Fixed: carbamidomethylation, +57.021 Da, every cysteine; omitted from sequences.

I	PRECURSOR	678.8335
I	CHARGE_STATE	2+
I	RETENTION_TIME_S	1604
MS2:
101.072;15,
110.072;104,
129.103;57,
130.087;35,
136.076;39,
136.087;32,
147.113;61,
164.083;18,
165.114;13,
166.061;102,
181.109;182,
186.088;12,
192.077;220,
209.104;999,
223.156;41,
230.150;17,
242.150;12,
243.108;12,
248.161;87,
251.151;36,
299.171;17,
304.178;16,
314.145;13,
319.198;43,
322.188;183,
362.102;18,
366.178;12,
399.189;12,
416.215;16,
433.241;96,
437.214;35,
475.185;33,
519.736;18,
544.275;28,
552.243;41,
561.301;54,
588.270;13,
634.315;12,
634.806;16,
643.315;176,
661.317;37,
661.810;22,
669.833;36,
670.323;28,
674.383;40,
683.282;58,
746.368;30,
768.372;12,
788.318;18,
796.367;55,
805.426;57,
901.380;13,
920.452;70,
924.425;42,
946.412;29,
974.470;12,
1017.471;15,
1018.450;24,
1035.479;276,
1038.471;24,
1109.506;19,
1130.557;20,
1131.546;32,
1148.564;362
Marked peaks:
* 147.113 = y1 +K
* 248.161 = y2 +T
* 319.198 = y3 +A
* 433.241 = y4 +N
* 561.301 = y5 +Q
* 674.383 = y6 +L
* 805.426 = y7 +M
* 920.452 = y8 +D
* 1035.479 = y9 +D
* 1148.564 = y10 +I
* 643.315 = y11++ +H
* 209.104 = b2 +AH
* 322.188 = b3 +I
* 437.214 = b4 +D
* 552.243 = b5 +D
* 683.282 = b6 +M
* 796.367 = b7 +L
* 924.425 = b8 +Q
* 1038.471 = b9 +N
* 519.736 = b9++
* 1109.506 = b10 +A
* 129.103 = y1-H2O
* 130.087 = y1-NH3
* 230.150 = y2-H2O
* 416.215 = y4-NH3
* 544.275 = y5-NH3
* 1017.471 = y9-H2O
* 1018.450 = y9-NH3
* 1130.557 = y10-H2O
* 1131.546 = y10-NH3
* 634.315 = y11-H2O++
* 634.806 = y11-NH3++
* 304.178 = b3-H2O
* 181.109 = a2
* 768.372 = a7
* 669.833 = parent-H2O++
* 670.323 = parent-NH3++
* 186.088 = int NA
* 223.156 = int HI-CO
* 242.150 = int LQ
* 243.108 = int QN
* 251.151 = int HI
* 314.145 = int QNA
* 362.102 = int DDM
* 366.178 = int HID
* 475.185 = int IDDM
* 101.072 = Q immonium
* 110.072 = H immonium
Peptide: AHIDDMLQNATK (confidence 0.99)
Error: +1.5 ppm; Matched intensity: 85%; Bonds covered: 11 of 11; Organism: Photorhabdus laumondii; Observed mass: 1355.652 Da; Residues the ladder does not order: none

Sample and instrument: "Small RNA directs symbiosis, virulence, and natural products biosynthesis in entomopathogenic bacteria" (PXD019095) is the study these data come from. This sample is of Photorhabdus laumondii origin. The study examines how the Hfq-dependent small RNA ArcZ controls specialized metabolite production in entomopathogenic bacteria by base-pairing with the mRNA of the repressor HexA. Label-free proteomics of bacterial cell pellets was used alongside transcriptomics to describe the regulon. The enzyme used for digestion was trypsin. Run on Q Exactive.